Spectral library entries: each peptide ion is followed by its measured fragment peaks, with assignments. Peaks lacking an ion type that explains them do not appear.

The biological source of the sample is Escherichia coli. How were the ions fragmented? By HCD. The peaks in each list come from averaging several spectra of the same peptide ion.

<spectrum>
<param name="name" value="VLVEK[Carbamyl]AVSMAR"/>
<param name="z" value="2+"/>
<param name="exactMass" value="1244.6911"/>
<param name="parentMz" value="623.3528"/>
<mz>158.092 175.119 185.165 201.124 213.160 229.117 246.155 312.229 377.198 400.220 403.221 447.201 464.228 563.298 634.335 788.411 805.435 917.450 934.481 1016.523 1033.542</mz>
<i>0.05 0.32 1.00 0.22 0.93 0.19 0.08 0.12 0.10 0.07 0.06 0.04 0.54 0.40 0.92 0.27 0.28 0.32 0.34 0.34 0.22</i>
<ion>"y(1)-NH3" "y(1)" "a(2)" "int. VE-CO" "b(2)" "int. VE" "y(2)" "b(3)" "y(3)" "int. VEK[Carbamyl]" "y(7) 2+" "y(4)-NH3" "y(4)" "y(5)" "y(6)" "y(7)-NH3" "y(7)" "y(8)-NH3" "y(8)" "y(9)-NH3" "y(9)"</ion>
</spectrum>
Confidence in the match: 0.99

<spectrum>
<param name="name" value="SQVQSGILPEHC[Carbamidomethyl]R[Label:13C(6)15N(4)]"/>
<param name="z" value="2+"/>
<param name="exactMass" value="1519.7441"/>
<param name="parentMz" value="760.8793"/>
<mz>101.071 102.055 110.071 185.127 198.087 199.071 216.097 240.133 258.144 315.165 345.157 482.216 708.310 821.392 991.499 1078.526 1206.590</mz>
<i>0.17 0.18 1.00 0.51 0.08 0.13 0.98 0.08 0.11 0.17 0.08 0.19 0.60 0.19 0.12 0.35 0.12</i>
<ion>"immonium Q" "immonium E" "immonium H" "y(1)" "b(2)-H2O" "b(2)-NH3" "b(2)" "int. SGI-H2O" "int. SGI" "b(3)" "y(2)" "y(3)" "y(5)" "y(6)" "y(8)" "y(9)" "y(10)"</ion>
</spectrum>
Confidence in the match: 0.99